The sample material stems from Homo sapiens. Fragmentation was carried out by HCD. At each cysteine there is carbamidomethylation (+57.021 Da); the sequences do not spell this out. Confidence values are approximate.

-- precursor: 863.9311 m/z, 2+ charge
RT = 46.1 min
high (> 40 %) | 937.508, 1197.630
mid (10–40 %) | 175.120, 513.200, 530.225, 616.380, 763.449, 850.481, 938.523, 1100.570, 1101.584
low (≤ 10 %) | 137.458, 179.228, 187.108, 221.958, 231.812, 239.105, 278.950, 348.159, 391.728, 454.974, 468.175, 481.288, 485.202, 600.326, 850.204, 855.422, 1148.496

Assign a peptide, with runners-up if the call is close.
VSDNNPYSSFGATLVR (99%)

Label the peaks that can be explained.
175.120 y1, 187.108 b2, 348.159 internal PYS, 485.202 internal YSSF, 513.200 b5-NH3, 530.225 b5, 616.380 y6, 763.449 y7, 850.481 y8, 937.508 y9, 1100.570 y10, 1197.630 y11

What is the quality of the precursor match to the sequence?
Computed m/z 863.9234, giving +8.9 ppm error.